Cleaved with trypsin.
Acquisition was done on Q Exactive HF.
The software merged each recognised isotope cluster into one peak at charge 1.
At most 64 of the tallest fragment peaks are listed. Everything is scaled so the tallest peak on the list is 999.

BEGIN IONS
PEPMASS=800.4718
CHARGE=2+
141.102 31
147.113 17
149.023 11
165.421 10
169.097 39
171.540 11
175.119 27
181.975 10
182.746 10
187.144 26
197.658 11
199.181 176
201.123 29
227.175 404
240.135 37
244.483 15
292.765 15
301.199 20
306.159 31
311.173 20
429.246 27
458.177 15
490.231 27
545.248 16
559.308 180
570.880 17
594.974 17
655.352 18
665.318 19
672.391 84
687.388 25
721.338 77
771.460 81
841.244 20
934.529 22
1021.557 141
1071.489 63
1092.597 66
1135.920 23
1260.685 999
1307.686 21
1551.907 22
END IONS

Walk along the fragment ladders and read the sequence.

The precursor m/z of 800.4718 at charge 2+ translates to a neutral mass of 1598.929 Da.

Reading from the C-terminal end, the y series starts at water plus a proton (19.018):
y1 147.113: +128.095 = K
y? 559.308: +412.195 = a stretch that the mass alone does not identify
y? 672.391: +113.083 = L/I
y? 771.460: +99.069 = V
y? 934.529: +163.069 = Y
y? 1021.557: +87.028 = S
y? 1092.597: +71.040 = A
y? 1260.685: +168.088 = a gap consistent with A + P
Gap from the last y ion to MH+: 339.25 = a stretch that the mass alone does not identify

Together the steps give {339.25}{168.088}ASYVL{412.195}K, with each open stretch written as its mass. L is written for L/I.

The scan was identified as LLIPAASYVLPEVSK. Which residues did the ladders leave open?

- LLI: calculated 339.252, observed 339.25
- PA: calculated 168.090, observed 168.088
- PEVS: calculated 412.196, observed 412.195
Peptide mass: 1598.928 Da (calculated).

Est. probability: 99%
Explained peaks: internal PA-28 (141.102), y1 (147.113), internal PA (169.097), a2 (199.181), b2 (227.175), internal PAA (240.135), internal PAASY (490.231), y5 (559.308), y6 (672.391), y13^2 (687.388), y7 (771.460), y8 (934.529), y9 (1021.557), y10 (1092.597), y12 (1260.685)